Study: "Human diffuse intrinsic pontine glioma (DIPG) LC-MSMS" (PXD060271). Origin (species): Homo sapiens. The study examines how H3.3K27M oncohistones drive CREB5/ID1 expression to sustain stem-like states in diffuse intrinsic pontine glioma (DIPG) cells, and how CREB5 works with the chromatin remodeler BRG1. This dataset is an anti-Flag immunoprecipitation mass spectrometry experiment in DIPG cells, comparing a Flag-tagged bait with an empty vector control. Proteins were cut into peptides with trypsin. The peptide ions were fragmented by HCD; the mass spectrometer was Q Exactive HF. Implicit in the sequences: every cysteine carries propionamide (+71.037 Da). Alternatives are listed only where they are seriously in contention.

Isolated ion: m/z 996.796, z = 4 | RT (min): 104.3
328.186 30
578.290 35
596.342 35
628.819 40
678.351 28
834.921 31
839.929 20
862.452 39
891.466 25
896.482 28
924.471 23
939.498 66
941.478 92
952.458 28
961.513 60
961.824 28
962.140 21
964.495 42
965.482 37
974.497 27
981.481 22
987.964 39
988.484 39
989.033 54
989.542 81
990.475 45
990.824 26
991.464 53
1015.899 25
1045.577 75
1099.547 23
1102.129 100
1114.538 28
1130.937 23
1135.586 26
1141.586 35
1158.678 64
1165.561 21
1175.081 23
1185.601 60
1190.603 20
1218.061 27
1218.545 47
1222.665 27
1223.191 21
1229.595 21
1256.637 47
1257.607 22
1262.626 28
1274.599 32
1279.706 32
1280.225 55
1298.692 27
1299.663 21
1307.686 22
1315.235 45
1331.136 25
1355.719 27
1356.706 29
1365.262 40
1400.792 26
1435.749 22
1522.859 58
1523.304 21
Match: EPLQQPTFPFAVANQLLLVSLLEHLSHVHEPNPLR
Certainty: good
Not ruled out: none found
Mods: none
Chemical formula: C184H287N49O50
Calculated monoisotopic mass: 3983.1421 Da
From protein: Eukaryotic translation initiation factor 2-alpha kinase 1 (EIF2AK1, Q9BQI3)
Ions assigned: {"y19^2+": 1102.13, "b8": 941.48, "y17^2+ iso1": 989.54, "y18^2+": 1045.58, "y16^2+": 939.50, "y20^2+": 1158.68, "y8": 961.51, "b10": 1185.60, "y17^2+": 989.03, "b11": 1256.64, "y23^2+": 1315.24, "y7": 862.45, "b5-H2O": 578.29, "y5": 596.34, "y22^2+": 1279.71, "b12": 1355.72, "y11": 1298.69, "y12": 1435.75}